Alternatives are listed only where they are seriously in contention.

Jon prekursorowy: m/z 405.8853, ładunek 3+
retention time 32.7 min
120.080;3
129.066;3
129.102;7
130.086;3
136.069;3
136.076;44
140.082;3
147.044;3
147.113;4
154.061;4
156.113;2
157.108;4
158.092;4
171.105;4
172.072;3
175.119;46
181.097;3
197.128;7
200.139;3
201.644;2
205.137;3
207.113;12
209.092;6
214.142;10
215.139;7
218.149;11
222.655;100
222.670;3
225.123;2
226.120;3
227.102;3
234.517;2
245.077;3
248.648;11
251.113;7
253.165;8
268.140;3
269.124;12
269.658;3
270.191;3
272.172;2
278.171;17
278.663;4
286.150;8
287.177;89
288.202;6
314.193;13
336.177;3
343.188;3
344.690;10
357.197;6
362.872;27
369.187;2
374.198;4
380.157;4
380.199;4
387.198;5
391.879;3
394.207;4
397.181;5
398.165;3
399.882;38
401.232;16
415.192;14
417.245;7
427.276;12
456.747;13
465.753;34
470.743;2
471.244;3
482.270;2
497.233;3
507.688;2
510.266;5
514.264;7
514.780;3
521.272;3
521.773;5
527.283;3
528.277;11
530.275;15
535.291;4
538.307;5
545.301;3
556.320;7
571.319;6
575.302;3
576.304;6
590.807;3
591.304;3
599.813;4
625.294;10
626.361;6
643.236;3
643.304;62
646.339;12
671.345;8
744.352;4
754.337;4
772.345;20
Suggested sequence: ERELDELRR, very high
Mods: none
Molecular formula: C49H86N18O18
Theoretical neutral mass: 1214.6367 Da
Error: -2.2 ppm
Organism: Marchantia polymorpha
Neutral mass: 1214.634 Da
Identified fragments:
mz,ion
157.11,y1-18
158.09,y1-17
175.12,y1
214.14,y3-17(2+)
222.66,y3(2+)
245.08,DE internal
268.14,b2-18
269.12,b2-17
270.19,LR internal
278.17,y4-18(2+)
278.66,y4-17(2+)
286.15,b2
287.18,y4(2+)
314.19,y2-17
336.18,y5-17(2+)
344.69,y5(2+)
362.87,y8(3+)
387.20,a3
397.18,b3-18
398.17,b3-17
399.88,precursor-18(3+)
401.23,y6(2+)
415.19,b3
427.28,y3-17
456.75,y7-18(2+)
465.75,y7(2+)
471.24,LDEL internal
510.27,b4-18
514.26,RELD internal
521.27,b8(2+)
528.28,b4
535.29,y8-17(2+)
556.32,y4-17
625.29,b5-18
643.30,b5
671.35,y5-17
744.35,a6
754.34,b6-18
772.35,b6

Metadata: Organism: Marchantia polymorpha. The digestion used trypsin. Instrument used: Orbitrap Exploris 480. Fragmentation used: HCD.